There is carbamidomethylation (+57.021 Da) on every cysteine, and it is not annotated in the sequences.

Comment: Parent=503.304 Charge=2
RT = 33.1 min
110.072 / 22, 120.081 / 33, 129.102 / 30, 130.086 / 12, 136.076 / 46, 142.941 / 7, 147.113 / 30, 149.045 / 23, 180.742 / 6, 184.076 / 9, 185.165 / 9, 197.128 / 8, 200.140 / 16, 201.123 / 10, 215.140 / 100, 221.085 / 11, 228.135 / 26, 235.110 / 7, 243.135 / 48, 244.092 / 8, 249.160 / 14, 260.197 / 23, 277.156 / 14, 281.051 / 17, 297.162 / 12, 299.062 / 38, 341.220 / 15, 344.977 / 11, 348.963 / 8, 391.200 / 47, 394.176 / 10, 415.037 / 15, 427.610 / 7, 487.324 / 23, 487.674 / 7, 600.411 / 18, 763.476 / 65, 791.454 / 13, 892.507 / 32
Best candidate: LEYINILK 99%
Intensity explained: 66%
Bonds covered: 6 of 7
Measured neutral mass: 1004.593 Da
Peak annotations: 147.113 (y1); 260.197 (y2); 487.324 (y4); 600.411 (y5); 763.476 (y6); 892.507 (y7); 243.135 (b2); 129.102 (y1-H2O); 130.086 (y1-NH3); 215.140 (a2); 200.140 (internal IN-CO); 228.135 (internal IN); 249.160 (internal YI-CO); 277.156 (internal YI); 341.220 (internal INI); 391.200 (internal YIN); 136.076 (immonium Y)

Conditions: Experimental condition: organism: Plasmodium falciparum; strain: NF54; extract: streptavidin pull-down of biotinylated proteins; method: nanoLC-MS/MS Orbitrap Exploris 480 DDA positive mode. Proteolytic enzyme: trypsin. How were the ions fragmented? By HCD.